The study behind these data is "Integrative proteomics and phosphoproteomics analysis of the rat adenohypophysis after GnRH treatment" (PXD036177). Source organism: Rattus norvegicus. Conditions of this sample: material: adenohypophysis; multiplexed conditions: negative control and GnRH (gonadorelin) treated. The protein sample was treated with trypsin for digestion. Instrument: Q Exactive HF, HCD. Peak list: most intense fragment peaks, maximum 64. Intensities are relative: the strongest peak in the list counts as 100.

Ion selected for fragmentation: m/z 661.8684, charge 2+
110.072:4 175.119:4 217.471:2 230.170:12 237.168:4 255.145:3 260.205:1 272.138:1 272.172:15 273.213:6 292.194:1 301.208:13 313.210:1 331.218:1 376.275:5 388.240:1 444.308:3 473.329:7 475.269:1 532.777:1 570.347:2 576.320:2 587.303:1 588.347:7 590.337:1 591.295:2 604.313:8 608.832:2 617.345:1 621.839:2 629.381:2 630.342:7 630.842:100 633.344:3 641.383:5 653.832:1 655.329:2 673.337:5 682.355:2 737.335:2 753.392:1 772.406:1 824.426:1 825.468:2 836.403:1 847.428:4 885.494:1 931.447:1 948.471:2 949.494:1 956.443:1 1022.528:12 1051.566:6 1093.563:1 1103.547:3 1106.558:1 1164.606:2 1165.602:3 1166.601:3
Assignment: [+229.1629]-APTAAPSPEPR
Estimated probability: 99%
Alternatives: none in contention
Mods: a TMT 6/10/11-plex tag on the N-terminus
Monoisotopic mass: 1321.7193 Da
Cleavages seen: 7 of 10
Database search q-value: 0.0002
Neutral mass: 1321.722 Da
Marked peaks: 175.119: y1; 272.172: y2; 682.355: y6; 753.392: y7; 824.426: y8; 1022.528: y10; 301.208: b1; 570.347: b4; 641.383: b5; 825.468: b7; 1051.566: b9; 255.145: y2-NH3; 273.213: a1; 230.170: cleaved tag
Probably mixed in: [+229.1629]-M[+15.9949]TSGDVLSNR (2+, m/z 662.84): 588.347: y5; 737.335: b5; 836.403: b6; 847.428: y8; 948.471: y9; 949.494: b7